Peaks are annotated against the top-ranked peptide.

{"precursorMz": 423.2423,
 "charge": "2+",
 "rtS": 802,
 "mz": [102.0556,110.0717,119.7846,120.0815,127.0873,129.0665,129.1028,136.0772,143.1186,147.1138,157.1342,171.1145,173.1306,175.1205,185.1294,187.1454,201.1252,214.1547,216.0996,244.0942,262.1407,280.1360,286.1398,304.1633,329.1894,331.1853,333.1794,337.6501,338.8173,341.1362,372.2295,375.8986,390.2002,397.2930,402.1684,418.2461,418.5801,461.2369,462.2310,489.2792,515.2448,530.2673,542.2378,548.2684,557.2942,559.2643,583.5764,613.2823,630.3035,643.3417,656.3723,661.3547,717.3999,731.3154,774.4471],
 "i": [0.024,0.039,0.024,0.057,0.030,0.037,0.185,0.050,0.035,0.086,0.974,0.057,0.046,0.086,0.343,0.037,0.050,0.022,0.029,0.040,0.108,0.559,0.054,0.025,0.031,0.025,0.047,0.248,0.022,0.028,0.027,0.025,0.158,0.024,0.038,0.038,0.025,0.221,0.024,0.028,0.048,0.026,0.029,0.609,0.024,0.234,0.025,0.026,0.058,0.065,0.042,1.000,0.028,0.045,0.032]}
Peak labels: 129.07: internal AG; 129.10: y1-H2O; 147.11: y1; 157.13: a2; 173.13: internal LS-CO; 185.13: b2; 201.13: internal LS; 216.10: internal SAG; 244.09: internal GAD; 262.14: y2; 331.19: y7++; 333.18: y3; 390.20: y4; 461.24: y5; 548.27: y6; 643.34: y7-H2O; 661.35: y7; 774.45: y8
Likeliest peptide: AILSAGADK
Match confidence: 99%
Chemical formula: C36H64N10O13
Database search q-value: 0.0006

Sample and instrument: In terms of species, the sample is from Desulfofundulus sp. TPOSR. Sample conditions: strain: TPOSR (DSM 110707); genome: GCF_011393055.1; material: cells; treatment: lactate (20 mM) as electron donor; time: mid-exponential phase. The protease here was trypsin. Note that the data were acquired on Orbitrap Exploris 480 with HCD fragmentation.